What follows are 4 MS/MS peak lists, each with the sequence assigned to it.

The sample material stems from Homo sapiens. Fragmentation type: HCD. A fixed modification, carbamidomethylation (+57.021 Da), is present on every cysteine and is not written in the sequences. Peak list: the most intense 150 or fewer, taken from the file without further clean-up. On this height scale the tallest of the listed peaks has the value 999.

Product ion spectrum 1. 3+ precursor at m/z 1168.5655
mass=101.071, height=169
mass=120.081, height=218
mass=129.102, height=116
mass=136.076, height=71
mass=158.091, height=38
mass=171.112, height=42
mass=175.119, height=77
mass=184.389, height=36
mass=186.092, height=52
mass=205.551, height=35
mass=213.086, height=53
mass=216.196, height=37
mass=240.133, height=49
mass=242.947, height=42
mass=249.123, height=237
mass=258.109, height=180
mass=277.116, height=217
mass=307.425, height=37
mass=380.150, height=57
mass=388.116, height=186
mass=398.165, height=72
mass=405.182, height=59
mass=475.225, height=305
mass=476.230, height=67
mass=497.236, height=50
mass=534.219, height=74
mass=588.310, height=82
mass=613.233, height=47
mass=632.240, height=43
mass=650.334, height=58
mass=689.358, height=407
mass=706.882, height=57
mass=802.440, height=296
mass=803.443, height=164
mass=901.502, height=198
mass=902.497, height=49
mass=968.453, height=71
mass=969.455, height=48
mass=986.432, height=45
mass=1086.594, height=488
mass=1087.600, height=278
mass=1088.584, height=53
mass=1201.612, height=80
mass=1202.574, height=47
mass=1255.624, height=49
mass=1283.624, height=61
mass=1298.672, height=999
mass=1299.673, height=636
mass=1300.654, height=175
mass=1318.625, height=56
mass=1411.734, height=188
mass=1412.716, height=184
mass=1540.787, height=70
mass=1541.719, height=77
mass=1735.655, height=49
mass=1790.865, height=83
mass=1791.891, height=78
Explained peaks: y1 +R (175.119), y4 +GNE (475.225), y5 +I (588.310), y6 +T (689.358), y7 +I (802.440), y8 +V (901.502), y10 +GQ (1086.594), y11 +D (1201.612), y12 +P (1298.672), y13 +L (1411.734), y14 +E (1540.787), y16 +SY (1790.865), b2 +FE (277.116), b3 +Q (405.182), b4 +E (534.219), y1-17 (158.091), y29-17^2 (1541.719), a2 (249.123), int(IG) (171.112), int(PD) (213.086), int(EQ) (258.109), int(PDGQ) (398.165), int(PDGQV) (497.236), Imm-Q (101.071), Imm-F (120.081), Imm-Y (136.076), y4 13C (476.230), y7 13C (803.443), y10 13C (1087.600), y12 13C (1299.673)
Top hit: FEQEM[+15.9949]ATAASSSSLEKSYELPDGQVITIGNER (prob. 90%)
Elemental formula: C148H235N39O57S

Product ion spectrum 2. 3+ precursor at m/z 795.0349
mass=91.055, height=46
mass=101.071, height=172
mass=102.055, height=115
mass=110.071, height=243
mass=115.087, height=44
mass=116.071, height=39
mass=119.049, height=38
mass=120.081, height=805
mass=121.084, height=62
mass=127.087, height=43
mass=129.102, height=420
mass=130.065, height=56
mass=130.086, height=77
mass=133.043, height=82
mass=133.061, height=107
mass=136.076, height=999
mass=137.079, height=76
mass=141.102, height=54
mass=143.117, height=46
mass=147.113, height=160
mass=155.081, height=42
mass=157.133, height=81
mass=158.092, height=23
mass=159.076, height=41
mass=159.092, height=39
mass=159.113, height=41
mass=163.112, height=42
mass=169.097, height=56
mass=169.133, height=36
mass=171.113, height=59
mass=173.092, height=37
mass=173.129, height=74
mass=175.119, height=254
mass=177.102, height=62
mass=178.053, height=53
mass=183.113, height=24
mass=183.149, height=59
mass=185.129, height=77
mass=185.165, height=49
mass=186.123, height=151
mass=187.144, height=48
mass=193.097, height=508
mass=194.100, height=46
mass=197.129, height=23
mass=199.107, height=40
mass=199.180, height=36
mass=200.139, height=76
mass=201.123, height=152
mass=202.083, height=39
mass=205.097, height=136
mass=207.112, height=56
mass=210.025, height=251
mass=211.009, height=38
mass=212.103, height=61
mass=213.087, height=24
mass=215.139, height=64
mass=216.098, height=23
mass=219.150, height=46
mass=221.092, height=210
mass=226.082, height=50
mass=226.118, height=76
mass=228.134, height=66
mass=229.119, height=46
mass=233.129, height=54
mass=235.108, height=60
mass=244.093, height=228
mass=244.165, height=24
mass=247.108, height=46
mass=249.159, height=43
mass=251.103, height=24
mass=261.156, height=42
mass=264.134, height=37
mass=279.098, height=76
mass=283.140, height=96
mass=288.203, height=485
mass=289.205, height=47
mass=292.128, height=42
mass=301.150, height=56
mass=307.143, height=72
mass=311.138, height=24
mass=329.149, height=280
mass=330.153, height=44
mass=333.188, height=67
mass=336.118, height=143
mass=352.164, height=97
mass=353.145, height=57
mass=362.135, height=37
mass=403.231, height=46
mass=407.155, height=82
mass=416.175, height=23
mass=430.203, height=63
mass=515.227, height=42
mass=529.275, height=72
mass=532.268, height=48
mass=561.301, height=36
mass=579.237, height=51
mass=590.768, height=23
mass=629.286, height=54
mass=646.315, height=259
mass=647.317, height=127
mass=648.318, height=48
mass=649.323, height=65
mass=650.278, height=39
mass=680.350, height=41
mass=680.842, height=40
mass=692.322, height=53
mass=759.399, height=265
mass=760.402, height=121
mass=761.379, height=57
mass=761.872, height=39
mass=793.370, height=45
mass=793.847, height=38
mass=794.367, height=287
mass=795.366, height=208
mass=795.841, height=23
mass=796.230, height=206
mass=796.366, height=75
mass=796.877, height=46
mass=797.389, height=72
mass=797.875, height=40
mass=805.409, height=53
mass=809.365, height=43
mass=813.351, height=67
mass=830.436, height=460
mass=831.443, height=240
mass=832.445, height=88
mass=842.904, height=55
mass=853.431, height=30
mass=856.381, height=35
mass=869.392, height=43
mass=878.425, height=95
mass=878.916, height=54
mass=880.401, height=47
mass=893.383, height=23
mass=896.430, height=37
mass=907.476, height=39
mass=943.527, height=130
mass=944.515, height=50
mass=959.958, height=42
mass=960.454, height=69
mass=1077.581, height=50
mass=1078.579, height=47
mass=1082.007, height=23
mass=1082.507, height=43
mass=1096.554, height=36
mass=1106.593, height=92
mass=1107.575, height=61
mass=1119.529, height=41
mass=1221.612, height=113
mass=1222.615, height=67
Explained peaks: y1 +R (175.119), y2 +L (288.203), y3 +D (403.231), y4 +E (532.268), y5 +N (646.315), y6 +L (759.399), y7 +A (830.436), y8 +I (943.527), y9 +Y (1106.593), y10 +D (1221.612), y13^2 +DGK (761.379), y14^2 +Y (842.904), y15^2 +A (878.425), y16^2 +Y (959.958), b2 +GY (221.092), b3 +D (336.118), y1-17 (158.092), y5-17 (629.286), a2 (193.097), int(DGK) (301.150), int(YDQ) (407.155), int(DGKD) (416.175), Imm-Q (101.071), Imm-E (102.055), Imm-Y (136.076), Imm-Y 13C (137.079), a2 13C (194.100), y2 13C (289.205), y5 13C (647.317), y5 13C2 (648.318), y6 13C (760.402), y7 13C (831.443), y7 13C2 (832.445), y16^2 13C (960.454), y10 13C (1222.615)
Top hit: GYDQYAYDGKDYIALNEDLR picked at isotope +1 (prob. 90%)
Elemental formula: C106H152N26O37

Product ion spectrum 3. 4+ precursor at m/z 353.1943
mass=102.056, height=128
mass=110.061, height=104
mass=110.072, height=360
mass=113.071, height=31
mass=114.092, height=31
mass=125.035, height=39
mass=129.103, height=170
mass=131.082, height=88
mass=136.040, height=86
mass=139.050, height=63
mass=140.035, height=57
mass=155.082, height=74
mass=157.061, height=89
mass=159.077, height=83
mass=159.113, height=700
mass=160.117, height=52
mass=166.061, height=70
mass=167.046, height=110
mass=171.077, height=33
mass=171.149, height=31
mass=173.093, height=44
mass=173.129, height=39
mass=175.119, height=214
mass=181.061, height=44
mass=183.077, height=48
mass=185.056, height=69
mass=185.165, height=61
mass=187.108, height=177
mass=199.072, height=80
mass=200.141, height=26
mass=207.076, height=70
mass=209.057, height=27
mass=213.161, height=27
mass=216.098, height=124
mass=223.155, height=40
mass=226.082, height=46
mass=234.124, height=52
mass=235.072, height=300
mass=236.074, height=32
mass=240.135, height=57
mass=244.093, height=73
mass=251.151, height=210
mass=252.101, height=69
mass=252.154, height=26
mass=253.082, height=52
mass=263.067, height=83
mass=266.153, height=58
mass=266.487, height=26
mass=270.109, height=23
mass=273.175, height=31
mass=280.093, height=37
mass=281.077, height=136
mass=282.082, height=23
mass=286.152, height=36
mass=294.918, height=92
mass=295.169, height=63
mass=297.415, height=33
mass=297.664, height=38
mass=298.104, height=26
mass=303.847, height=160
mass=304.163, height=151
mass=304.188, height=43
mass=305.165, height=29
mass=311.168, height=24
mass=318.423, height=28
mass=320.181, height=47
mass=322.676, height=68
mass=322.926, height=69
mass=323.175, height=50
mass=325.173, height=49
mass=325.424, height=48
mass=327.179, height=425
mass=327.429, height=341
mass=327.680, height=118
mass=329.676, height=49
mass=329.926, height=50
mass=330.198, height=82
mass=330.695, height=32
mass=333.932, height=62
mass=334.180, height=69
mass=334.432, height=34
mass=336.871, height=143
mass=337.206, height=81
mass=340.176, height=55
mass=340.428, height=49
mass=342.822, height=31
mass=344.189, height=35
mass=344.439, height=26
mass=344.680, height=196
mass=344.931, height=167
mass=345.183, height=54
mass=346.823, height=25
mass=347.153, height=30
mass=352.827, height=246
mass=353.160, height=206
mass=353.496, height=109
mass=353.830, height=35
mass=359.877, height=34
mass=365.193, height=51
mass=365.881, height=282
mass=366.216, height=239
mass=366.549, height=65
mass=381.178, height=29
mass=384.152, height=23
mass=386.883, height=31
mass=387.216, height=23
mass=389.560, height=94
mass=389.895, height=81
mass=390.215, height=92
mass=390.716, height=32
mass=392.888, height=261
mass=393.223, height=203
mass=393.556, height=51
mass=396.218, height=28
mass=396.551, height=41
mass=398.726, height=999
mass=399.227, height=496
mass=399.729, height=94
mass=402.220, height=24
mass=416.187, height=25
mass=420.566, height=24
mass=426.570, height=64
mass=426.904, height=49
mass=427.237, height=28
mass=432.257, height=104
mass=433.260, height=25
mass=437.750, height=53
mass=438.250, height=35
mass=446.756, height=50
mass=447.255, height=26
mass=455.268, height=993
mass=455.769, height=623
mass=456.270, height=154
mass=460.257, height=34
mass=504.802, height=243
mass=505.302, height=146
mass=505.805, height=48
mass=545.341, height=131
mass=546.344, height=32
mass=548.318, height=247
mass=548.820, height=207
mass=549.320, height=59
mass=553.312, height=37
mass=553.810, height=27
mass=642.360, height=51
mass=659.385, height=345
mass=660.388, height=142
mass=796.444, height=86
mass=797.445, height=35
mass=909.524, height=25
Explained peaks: y1 +R (175.119), y2 +E (304.163), y3 +K (432.257), y4 +L (545.341), y4^2 (273.175), y5 +N (659.385), y5^2 (330.198), y6 +H (796.444), y6^2 (398.726), y6^3 (266.153), y7 +L (909.524), y7^2 (455.268), y7^3 (303.847), y8^2 +V (504.802), y8^3 (336.871), y9^2 +S (548.318), y9^3 (365.881), y10^3 +A (389.560), b2 +NE (244.093), y2-18 (286.152), y5-17 (642.360), y6-17^2 (390.215), y7-17^2 (446.756), b2-18 (226.082), b3-17 (298.104), b4-18 (384.152), a2 (216.098), int(AS-28) (131.082), int(AS) (159.077), int(SV-28) (159.113), int(VL-28) (185.165), int(SV) (187.108), int(VL) (213.161), int(LH-28) (223.155), int(LH) (251.151), int(LHN) (365.193), Imm-E (102.056), Imm-H (110.072), int(SV-28) 13C (160.117), int(LH) 13C (252.154), y6^3 13C (266.487), y2 13C (305.165), y8^3 13C (337.206), y9^3 13C (366.216), y9^3 13C2 (366.549), y10^3 13C (389.895), y6-17^2 13C (390.716), y6^2 13C (399.227), y6^2 13C2 (399.729), y3 13C (433.260), y7-17^2 13C (447.255), y7^2 13C (455.769), y7^2 13C2 (456.270), y8^2 13C (505.302), y8^2 13C2 (505.805), y4 13C (546.344), y9^2 13C (548.820), y9^2 13C2 (549.320), y5 13C (660.388), y6 13C (797.445)
Top hit: NEASVLHNLKER (prob. 99%)
Elemental formula: C59H100N20O20

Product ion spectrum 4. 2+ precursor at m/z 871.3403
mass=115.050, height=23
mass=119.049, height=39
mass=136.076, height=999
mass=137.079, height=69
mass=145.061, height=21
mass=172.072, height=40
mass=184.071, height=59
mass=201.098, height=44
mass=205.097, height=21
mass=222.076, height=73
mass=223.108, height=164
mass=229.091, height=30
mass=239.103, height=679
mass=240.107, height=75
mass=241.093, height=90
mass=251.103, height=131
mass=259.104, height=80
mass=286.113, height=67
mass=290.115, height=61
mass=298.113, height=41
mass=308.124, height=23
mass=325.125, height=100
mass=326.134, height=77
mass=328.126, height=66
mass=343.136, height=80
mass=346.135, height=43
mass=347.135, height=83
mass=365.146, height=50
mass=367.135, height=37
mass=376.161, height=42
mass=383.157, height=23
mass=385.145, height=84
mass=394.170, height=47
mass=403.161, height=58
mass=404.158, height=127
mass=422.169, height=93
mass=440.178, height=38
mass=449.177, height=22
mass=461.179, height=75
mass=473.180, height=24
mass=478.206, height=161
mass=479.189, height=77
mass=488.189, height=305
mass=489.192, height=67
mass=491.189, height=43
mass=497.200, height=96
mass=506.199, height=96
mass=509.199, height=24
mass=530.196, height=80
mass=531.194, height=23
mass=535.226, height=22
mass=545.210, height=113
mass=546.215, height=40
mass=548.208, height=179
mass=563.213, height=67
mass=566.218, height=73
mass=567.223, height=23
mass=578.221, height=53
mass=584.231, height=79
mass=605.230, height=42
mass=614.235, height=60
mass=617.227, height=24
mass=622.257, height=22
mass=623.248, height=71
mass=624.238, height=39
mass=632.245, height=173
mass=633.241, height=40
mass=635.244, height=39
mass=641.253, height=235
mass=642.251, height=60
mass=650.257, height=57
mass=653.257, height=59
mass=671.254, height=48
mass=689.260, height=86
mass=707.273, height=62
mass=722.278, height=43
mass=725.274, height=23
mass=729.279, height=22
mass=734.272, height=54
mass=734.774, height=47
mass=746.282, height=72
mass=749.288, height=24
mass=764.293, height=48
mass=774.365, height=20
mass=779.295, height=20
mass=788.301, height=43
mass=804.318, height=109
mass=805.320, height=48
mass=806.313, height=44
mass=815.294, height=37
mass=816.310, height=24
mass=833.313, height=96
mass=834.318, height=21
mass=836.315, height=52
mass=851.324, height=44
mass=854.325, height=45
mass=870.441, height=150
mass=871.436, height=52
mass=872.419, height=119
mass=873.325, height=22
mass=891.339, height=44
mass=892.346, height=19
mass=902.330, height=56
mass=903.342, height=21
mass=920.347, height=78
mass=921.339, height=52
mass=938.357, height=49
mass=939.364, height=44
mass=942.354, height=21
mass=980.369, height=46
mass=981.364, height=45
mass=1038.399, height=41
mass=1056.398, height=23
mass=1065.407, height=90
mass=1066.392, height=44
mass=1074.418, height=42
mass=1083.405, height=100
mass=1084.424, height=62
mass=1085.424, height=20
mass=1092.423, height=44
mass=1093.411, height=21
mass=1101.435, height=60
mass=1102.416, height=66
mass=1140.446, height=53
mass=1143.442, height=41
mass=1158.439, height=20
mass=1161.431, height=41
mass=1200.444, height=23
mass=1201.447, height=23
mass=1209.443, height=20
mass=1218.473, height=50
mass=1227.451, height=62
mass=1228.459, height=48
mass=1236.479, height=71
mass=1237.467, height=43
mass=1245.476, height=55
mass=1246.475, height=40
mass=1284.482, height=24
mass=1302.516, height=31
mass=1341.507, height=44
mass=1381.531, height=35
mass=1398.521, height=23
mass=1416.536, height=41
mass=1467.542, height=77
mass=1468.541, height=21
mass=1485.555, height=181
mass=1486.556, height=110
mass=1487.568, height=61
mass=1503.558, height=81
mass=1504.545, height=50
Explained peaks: y2 +YG (239.103), y3 +S (326.134), y4 +G (383.157), y5 +G (440.178), y6 +G (497.200), y7 +S (584.231), y8 +G (641.253), y9 +Y (804.318), y10 +S (891.339), y13 +GGS (1092.423), y15 +GS (1236.479), b2 +GG (115.050), b3 +G (172.072), b4 +G (229.091), b5 +G (286.113), b6 +G (343.136), b7 +Y (506.199), b8 +G (563.213), b9 +S (650.257), b10 +G (707.273), b11 +G (764.293), b12 +S (851.324), b13 +S (938.357), b14 +Y (1101.435), b15 +G (1158.439), b16 +S (1245.476), b17 +G (1302.516), b19 +GG (1416.536), b20 +S (1503.558), y3-18 (308.124), y4-18 (365.146), y5-18 (422.169), y6-18 (479.189), y7-18 (566.218), y8-18 (623.248), y10-18 (873.325), y13-18 (1074.418), y14-18 (1161.431), y15-18 (1218.473), y16-18 (1381.531), b6-18 (325.125), b7-18 (488.189), b8-18 (545.210), b9-18 (632.245), b10-18 (689.260), b11-18 (746.282), b12-18 (833.313), b13-18 (920.347), b14-18 (1083.405), b15-18 (1140.446), b16-18 (1227.451), b17-18 (1284.482), b18-18 (1341.507), b19-18 (1398.521), b20-18 (1485.555), a4 (201.098), a7 (478.206), a8 (535.226), a9 (622.257), int(GS) (145.061), int(SY-28) (223.108), int(SY) (251.103), int(GSGG) (259.104), Imm-Y (136.076), Imm-Y 13C (137.079), y2 13C (240.107), b7-18 13C (489.192), b8-18 13C (546.215), y7-18 13C (567.223), y8 13C (642.251), y9 13C (805.320), b12-18 13C (834.318), y10 13C (892.346), b13 13C (939.364), b16-18 13C (1228.459), b16 13C (1246.475), b20-18 13C (1486.556), b20-18 13C2 (1487.568)
Top hit: GGGGGGYGSGGSSYGSGGGSYG (prob. 99%)
Elemental formula: C70H96N22O31